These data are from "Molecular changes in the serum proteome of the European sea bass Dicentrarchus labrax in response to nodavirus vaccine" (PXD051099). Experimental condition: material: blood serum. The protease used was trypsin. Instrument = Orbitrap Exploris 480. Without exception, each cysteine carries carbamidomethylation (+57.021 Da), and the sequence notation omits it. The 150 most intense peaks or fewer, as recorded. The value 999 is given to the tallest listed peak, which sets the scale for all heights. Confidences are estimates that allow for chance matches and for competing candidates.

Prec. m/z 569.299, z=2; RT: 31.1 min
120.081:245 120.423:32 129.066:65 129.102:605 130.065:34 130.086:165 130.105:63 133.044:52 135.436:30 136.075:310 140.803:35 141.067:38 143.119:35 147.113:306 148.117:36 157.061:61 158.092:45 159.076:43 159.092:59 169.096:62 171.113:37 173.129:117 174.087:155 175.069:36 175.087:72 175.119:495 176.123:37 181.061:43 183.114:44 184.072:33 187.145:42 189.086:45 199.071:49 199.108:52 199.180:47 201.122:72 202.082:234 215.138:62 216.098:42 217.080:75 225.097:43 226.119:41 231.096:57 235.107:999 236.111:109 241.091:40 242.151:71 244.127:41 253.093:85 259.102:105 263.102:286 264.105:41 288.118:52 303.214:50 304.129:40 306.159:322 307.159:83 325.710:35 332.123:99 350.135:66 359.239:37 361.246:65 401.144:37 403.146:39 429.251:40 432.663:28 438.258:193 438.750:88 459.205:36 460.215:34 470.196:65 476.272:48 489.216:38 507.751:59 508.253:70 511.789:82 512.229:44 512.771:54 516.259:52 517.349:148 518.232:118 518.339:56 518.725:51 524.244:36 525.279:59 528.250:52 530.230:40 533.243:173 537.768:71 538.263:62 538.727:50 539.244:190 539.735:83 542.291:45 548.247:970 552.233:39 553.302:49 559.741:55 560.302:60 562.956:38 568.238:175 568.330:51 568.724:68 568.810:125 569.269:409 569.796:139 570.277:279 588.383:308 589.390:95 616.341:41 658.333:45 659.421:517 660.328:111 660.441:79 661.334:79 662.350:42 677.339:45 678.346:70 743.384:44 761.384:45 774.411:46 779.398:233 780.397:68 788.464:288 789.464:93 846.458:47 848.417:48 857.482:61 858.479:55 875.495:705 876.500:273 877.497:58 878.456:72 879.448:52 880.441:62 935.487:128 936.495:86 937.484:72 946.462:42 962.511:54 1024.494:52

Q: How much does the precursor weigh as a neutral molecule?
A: Subtract 1.00728 from the m/z and multiply the result by 2: 1136.583 Da.

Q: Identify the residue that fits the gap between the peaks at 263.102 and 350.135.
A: A residue mass of 87.032, that of serine (S), matches the observed gap of 87.033.

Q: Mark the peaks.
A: y1 = 175.119 | y2 = 303.214 | y4 = 517.349 | y5 = 588.383 | y6 = 659.421 | y7 = 788.464 | y8 = 875.495 | y9^2 = 511.789 | b2 = 263.102 | b3 = 350.135 | y1-17 = 158.092 | y8-18 = 857.482 | y8-18^2 = 429.251 | b3-18 = 332.123 | a2 = 235.107 | internal AAT-18 = 226.119 | internal AAT = 244.127 | internal SQ[Deamidated]A = 288.118 | imm(F) = 120.081 | y1+i = 176.123 | a2+i = 236.111 | b2+i = 264.105 | y5+i = 589.390 | y7+i = 789.464 | y8-18+i = 858.479 | y8+i = 876.500 | y8+2i = 877.497

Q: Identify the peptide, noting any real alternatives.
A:
* DFSQ[Deamidated]AATLKR, 0.99